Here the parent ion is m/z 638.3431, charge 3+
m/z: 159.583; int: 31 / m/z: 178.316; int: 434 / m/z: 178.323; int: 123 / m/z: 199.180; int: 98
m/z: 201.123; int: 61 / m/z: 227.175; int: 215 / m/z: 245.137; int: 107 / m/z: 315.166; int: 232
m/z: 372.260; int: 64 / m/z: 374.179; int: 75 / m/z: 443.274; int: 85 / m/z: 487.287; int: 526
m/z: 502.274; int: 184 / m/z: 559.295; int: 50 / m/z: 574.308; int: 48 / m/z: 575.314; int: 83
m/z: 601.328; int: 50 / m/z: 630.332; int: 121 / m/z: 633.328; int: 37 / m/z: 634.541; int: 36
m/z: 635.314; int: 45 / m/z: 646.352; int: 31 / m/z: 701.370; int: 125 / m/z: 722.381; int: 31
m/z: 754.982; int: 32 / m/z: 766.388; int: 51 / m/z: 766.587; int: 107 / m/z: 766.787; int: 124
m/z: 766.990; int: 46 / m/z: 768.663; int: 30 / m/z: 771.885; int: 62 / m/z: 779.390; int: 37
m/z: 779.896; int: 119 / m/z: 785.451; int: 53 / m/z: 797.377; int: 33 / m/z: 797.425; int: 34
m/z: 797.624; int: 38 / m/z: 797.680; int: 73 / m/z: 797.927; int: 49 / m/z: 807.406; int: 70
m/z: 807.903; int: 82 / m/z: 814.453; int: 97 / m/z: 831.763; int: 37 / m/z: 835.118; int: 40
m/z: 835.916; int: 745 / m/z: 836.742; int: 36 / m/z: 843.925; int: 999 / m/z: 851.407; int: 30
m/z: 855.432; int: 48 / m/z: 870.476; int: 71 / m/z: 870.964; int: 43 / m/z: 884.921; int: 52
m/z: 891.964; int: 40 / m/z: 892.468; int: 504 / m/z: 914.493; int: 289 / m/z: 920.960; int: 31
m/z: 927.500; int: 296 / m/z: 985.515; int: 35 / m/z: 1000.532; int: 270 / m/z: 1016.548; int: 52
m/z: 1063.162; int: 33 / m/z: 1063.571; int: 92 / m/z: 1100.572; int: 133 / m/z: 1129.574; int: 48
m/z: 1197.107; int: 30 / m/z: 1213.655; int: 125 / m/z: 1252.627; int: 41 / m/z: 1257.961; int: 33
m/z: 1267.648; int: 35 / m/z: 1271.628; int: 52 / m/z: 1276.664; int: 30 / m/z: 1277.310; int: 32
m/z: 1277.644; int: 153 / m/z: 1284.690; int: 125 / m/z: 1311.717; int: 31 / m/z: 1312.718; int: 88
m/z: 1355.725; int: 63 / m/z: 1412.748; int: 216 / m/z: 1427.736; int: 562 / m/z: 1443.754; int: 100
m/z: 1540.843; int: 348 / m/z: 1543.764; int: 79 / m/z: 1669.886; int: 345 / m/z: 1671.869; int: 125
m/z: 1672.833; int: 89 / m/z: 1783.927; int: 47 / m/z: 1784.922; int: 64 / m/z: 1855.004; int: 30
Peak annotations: 575.314 is y5, 646.352 is y6, 1016.548 is y9, 1443.754 is y13, 722.381 is y13++, 779.896 is y14++, 843.925 is y16++, 245.137 is z2, 374.179 is z3, 502.274 is z4, 559.295 is z5, 630.332 is z6, 701.370 is z7, 814.453 is z8, 1000.532 is z9, 1129.574 is z10, 1427.736 is z13, 771.885 is z14++, 807.406 is z15++, 835.916 is z16++, 227.175 is b2, 372.260 is c4, 487.287 is c5, 601.328 is c6, 785.451 is c8, 914.493 is c9, 1100.572 is c10, 1213.655 is c11, 1284.690 is c12, 1355.725 is c13, 1412.748 is c14, 1540.843 is c15, 1669.886 is c16, 1783.927 is c17, 892.468 is c17++, 315.166 is y6-NH3++, 1543.764 is z14+H, 1784.922 is z17+H, 199.180 is a2, 807.903 is z15++ 13C
Top hit: LIGADNAIEWIAAGKENK [high]
PTMs: none
Chemical formula: C85H137N23O27
Error: +1.1 ppm
Neutral mass: 1912.007 Da
Order not fixed by the main ion series: A7-I8

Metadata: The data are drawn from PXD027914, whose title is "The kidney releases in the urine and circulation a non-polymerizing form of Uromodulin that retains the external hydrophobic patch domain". The proteins underwent trypsin digestion. Spectra were acquired by EThcD fragmentation.